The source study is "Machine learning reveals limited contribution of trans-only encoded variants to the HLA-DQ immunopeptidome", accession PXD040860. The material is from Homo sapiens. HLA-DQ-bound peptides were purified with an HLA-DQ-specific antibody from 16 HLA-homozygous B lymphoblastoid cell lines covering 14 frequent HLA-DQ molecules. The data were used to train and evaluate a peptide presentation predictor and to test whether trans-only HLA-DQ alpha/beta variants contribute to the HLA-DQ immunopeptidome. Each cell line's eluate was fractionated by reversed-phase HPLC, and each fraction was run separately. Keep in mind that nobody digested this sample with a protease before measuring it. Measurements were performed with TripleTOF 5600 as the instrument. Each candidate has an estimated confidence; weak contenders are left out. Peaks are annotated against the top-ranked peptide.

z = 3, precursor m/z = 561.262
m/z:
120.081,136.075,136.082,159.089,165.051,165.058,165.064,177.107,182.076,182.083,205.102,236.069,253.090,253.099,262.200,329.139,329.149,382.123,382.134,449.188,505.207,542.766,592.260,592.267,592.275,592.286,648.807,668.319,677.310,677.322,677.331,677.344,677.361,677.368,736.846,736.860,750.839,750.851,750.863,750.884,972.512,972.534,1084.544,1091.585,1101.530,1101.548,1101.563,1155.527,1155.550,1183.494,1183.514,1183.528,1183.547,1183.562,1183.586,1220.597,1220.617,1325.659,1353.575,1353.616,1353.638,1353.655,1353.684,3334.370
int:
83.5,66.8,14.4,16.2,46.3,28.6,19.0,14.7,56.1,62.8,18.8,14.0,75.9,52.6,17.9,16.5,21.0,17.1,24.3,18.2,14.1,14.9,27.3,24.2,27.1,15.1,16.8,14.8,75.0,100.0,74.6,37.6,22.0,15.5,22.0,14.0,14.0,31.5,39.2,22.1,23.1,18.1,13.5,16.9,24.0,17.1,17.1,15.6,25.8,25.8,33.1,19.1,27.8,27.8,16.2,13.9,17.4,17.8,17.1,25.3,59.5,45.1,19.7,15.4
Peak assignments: F immonium 120.081, Y immonium 136.075, W immonium 159.089, y1 182.083, b2 253.090, y2 329.149, b3 382.134, b10(2+) 592.267, b11(2+) 648.807, b12-18(2+) 668.319, b12(2+) 677.322, b13(2+) 750.851, a10 1155.527, b10 1183.528, b12 1353.638
Top hit: DHEATLRCWALGFY [0.90]
Modifications: none; Monoisotopic mass: 1680.7719 Da; Explained intensity: 34%; Backbone bonds with an ion: 6 of 13; Neutral mass: 1680.764 Da; Order taken from the database: D1-H2, A4-A10